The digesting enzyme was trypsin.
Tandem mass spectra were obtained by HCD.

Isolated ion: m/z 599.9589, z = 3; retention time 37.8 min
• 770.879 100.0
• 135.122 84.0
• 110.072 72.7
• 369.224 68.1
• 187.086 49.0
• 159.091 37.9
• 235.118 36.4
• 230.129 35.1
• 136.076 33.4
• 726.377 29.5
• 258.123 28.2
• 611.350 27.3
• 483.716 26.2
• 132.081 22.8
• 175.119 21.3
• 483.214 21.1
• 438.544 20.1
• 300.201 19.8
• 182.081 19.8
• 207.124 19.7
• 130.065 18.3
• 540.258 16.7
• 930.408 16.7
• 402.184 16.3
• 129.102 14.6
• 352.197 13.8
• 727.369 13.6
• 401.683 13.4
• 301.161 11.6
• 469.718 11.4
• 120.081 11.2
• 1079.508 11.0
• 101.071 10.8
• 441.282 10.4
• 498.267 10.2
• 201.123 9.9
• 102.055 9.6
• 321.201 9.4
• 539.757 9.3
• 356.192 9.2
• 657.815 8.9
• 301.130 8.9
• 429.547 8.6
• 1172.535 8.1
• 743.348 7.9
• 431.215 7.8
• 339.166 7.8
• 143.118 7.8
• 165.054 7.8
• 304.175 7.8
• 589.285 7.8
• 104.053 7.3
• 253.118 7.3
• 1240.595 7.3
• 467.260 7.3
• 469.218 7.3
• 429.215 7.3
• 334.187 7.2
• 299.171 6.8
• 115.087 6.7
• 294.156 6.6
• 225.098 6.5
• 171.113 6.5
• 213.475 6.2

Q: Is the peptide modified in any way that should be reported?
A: Yes, as follows: carbamidomethylation on C9.

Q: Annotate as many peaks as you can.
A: 175.12: y1, 369.22: y3, 498.27: y4, 611.35: y5, 1240.60: y11, 727.37: y13^2+, 770.88: y14^2+, 258.12: b2, 352.20: y3-17, 230.13: a2, 301.16: internal-SGR, 102.06: E immonium, 159.09: W immonium

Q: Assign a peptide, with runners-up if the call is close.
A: {"AWSGRPASC(cam)VDLEPPR": "near certain, 99%"}

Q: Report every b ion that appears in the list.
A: b2.